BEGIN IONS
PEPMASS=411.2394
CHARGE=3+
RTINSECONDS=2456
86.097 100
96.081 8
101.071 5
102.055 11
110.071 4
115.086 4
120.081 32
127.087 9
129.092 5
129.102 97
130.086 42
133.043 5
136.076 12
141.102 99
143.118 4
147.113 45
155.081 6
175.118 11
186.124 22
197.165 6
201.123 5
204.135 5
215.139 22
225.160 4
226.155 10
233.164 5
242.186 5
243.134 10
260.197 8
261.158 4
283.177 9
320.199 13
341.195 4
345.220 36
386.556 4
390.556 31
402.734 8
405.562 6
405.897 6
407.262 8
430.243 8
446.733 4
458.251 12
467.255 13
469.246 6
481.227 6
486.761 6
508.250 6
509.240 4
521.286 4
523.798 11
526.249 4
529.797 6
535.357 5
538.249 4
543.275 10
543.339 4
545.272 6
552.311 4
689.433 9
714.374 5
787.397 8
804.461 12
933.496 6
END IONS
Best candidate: [+57.0215]-KLEDGPKFLK - 75%; alternatively K[+57.0215]LEDGPKFLK - 15%
From protein: Elongation factor 1-alpha 1 (Eef1a1, P10126)
Position in protein: 386-395
Measured neutral mass: 1230.696 Da
Identified fragments (best match): immonium L/I = 86.10, immonium E = 102.06, immonium F = 120.08, internal-GP-CO = 127.09, y1-H2O = 129.10, y1-NH3 = 130.09, b2-H2O^2+ = 141.10, y1 = 147.11, internal-GP = 155.08, b1 = 186.12, y3^2+ = 204.14, internal-LE-CO = 215.14, internal-PK = 226.16, internal-FL-CO = 233.16, y2-H2O = 242.19, internal-LE = 243.13, y2 = 260.20, internal-FL = 261.16, internal-GPK = 283.18, y6^2+ = 345.22, y7^2+ = 402.73, p-NH3^3+ = 405.56, p-NH3^3+ isotope = 405.90, y3 = 407.26, internal-GPKF = 430.24, y8-H2O^2+ = 458.25, y8^2+ = 467.26, b8^2+ = 486.76, y9^2+ = 523.80, b4-NH3 = 526.25, y4 = 535.36, b4 = 543.28, y6 = 689.43, y7 = 804.46, y8 = 933.50

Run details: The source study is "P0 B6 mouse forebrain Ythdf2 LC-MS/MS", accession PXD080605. Species sampled: Mus musculus. The study identifies proteins that interact with the m6A reader Ythdf2 in newborn (P0) mouse forebrain, and asks how m6A loss changes these interactions. Forebrain lysates from Mettl14 Nestin-Cre conditional knockout and wild-type mice were immunoprecipitated with an anti-Ythdf2 antibody or with control IgG, and the bound proteins were analysed by LC-MS/MS. Sample details: strain: C57BL/6; material: forebrain; time: postnatal day 0; genotype: Mettl14 conditional knockout (Nestin-Cre); treatment: Ythdf2 antibody pull-down; extract: co-immunoprecipitation, in-gel digest. Cleaved with trypsin. Spectra from Q Exactive Plus, fragmentation method HCD.